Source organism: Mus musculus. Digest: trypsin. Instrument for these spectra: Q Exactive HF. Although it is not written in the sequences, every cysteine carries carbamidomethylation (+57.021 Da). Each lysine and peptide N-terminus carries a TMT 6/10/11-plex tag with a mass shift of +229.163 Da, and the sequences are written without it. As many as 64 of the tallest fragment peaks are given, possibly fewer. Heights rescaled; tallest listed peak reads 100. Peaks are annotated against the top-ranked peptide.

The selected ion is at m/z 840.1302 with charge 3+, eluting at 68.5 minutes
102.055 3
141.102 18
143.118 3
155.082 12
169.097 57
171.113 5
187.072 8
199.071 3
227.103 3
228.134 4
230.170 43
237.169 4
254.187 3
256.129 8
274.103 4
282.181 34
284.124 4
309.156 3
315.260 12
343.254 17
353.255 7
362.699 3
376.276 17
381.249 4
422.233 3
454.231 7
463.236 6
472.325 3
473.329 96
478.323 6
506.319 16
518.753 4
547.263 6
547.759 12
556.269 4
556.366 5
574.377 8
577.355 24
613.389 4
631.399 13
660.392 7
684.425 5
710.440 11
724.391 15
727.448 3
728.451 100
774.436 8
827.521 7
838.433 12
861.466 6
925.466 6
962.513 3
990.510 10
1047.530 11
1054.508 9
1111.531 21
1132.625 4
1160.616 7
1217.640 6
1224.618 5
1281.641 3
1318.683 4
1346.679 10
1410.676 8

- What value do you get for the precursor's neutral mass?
  The value is 2517.369 Da, the product of (m/z − 1.00728) and 3.

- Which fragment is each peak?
  102.055 is imm E | 141.102 is PA-CO internal | 143.118 is GL-CO internal | 155.082 is PG internal | 169.097 is PA internal | 171.113 is GL internal | 187.072 is EG internal | 227.103 is EP internal | 228.134 is GLG internal | 230.170 is intact tag | 237.169 is y2 2+ | 256.129 is PGT internal | 274.103 is SEG internal | 282.181 is PAL internal | 284.124 is GEP internal | 315.260 is a1 | 343.254 is b1 | 376.276 is y1 | 381.249 is PALV internal | 473.329 is y2 | 478.323 is a2 | 506.319 is b2 | 556.366 is y3-H2O | 574.377 is y3 | 577.355 is b3 | 613.389 is y4-H2O | 631.399 is y4 | 660.392 is b4-CH4SO | 710.440 is y5-H2O | 724.391 is b4 | 728.451 is y5 | 774.436 is b5-CH4SO | 827.521 is y6 | 838.433 is b5 | 861.466 is b6-CH4SO | 925.466 is b6 | 962.513 is y17-H2O 2+ | 990.510 is b7-CH4SO | 1047.530 is b8-CH4SO | 1054.508 is b7 | 1111.531 is b8 | 1160.616 is b9-CH4SO | 1217.640 is b10-CH4SO | 1224.618 is b9 | 1281.641 is b10 | 1346.679 is b11-CH4SO | 1410.676 is b11

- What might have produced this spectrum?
  IYAM[Oxidation]NSEGLGEPALVPGTPK
Probability correct: 99%
Alternative assignments: nothing close

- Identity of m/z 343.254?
  The identity of the m/z 343.254 peak is b1: the first residue (I), charge 1+.

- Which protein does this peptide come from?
  Titin (Ttn, A2ASS6), residues 23620 to 23639.